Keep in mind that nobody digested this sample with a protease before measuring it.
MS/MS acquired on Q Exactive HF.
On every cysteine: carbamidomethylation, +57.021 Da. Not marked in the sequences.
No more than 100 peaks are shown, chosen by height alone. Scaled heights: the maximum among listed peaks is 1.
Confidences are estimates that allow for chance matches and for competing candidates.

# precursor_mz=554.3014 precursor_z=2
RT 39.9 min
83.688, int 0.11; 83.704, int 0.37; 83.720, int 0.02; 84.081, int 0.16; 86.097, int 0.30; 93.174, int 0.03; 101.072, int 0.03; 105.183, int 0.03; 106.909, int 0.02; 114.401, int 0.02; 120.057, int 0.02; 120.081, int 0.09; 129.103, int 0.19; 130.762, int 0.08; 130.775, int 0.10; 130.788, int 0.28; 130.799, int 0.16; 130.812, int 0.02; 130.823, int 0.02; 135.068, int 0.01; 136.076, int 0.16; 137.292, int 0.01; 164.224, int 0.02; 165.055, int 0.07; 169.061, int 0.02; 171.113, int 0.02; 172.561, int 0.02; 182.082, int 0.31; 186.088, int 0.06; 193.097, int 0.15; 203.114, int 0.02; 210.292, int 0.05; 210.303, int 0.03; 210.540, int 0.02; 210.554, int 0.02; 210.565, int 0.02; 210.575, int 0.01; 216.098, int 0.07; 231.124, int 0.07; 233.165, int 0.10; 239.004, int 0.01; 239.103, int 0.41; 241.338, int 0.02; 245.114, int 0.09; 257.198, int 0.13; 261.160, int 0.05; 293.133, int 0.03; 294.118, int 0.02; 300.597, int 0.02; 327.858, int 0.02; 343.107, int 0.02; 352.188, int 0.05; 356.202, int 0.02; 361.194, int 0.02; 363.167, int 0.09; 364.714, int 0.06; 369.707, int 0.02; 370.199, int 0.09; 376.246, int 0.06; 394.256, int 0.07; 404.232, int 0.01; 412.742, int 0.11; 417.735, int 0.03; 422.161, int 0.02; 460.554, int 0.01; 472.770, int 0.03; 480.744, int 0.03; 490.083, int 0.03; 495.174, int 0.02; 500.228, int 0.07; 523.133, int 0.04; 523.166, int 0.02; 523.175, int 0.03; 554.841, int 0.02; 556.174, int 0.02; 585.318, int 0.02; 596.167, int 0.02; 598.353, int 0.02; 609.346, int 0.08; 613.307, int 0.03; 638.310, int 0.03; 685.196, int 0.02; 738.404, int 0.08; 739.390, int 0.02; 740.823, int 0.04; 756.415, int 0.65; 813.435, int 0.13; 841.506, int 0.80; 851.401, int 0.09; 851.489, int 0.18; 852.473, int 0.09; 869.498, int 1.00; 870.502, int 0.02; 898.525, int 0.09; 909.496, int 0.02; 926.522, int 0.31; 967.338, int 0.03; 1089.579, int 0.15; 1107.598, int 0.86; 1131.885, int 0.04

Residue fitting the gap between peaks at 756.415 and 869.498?
Peak-to-peak difference 113.083; matches leucine or isoleucine (L/I), residue mass 113.084.

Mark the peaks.
84.081 -> K-NH3 immonium, 86.097 -> L/I immonium, 101.072 -> Q immonium, 120.081 -> F immonium, 136.076 -> Y immonium, 171.113 -> internal IG, 182.082 -> y1, 216.098 -> internal SQ, 233.165 -> internal FI-CO, 239.103 -> y2, 257.198 -> b2, 261.160 -> internal FI, 352.188 -> y3, 363.167 -> internal SQF, 369.707 -> b6-H2O++, 370.199 -> b6-NH3++, 376.246 -> b3-H2O, 394.256 -> b3, 500.228 -> internal HSQF, 609.346 -> b5, 738.404 -> b6-H2O, 739.390 -> b6-NH3, 756.415 -> b6, 841.506 -> a7, 851.401 -> y7, 851.489 -> b7-H2O, 852.473 -> b7-NH3, 869.498 -> b7, 870.502 -> b7 iso1, 898.525 -> a8, 909.496 -> b8-NH3, 926.522 -> b8, 1107.598 -> prec

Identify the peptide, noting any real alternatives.
KKHSQFIGY 99%

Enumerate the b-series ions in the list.
b2, b3, b5, b6, b7 and b8.

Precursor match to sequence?
Calculation gives m/z 554.3009, hence an error of +0.9 ppm.

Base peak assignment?
The ion b7 gives the peak at m/z 869.498; it corresponds to the first 7 residues (KKHSQFI), charge 1+.